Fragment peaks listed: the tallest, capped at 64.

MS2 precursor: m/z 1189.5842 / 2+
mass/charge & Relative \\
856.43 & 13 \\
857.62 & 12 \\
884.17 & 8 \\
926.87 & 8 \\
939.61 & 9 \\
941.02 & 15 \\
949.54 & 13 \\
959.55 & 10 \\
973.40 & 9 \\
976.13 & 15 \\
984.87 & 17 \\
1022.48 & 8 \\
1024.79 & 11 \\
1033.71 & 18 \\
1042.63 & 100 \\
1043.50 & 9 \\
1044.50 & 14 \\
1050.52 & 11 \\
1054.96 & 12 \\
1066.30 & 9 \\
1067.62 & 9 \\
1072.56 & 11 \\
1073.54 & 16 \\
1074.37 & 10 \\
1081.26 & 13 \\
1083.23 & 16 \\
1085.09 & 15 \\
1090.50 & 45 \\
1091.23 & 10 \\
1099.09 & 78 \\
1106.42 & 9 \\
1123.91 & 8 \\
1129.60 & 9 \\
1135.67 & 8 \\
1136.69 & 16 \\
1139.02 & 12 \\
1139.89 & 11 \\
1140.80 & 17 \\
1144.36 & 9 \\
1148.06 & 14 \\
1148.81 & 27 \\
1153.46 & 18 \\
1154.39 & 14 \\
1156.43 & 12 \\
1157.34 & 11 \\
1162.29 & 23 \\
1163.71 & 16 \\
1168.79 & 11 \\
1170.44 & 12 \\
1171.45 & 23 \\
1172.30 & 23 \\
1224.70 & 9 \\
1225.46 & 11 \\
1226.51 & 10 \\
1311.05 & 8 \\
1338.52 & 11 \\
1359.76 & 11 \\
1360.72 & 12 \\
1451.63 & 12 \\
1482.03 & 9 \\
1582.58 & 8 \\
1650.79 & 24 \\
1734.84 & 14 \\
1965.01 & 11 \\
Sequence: LANDGSGIGAALLAASHSQYADIY (0.99)
Modifications: none | Elemental formula: C104H160N28O36 | Theoretical neutral mass: 2377.1550 Da | Share of listed intensity explained: 35% | Cleavages seen: 11 of 23 | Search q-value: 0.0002 | Neutral mass: 2377.154 Da
Fragment ions: y9 = 1083.23 | y11 +AA = 1225.46 | y12 +L = 1338.52 | y13 +L = 1451.63 | y16 +GAA = 1650.79 | y20 = 1965.01 | b10 = 856.43 | b13 +ALL = 1153.46 | b14 +A = 1224.70 | b19 = 1734.84 | b22 2+ +YAD = 1042.63 | b23 2+ +I = 1099.09 | y9-NH3 = 1066.30 | b12-H2O = 1022.48 | b13-H2O = 1135.67 | y11 M+1 = 1226.51

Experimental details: Cleavage enzyme: trypsin. Fragmentation was carried out by CID. Fragment tolerance: 0.5 m/z.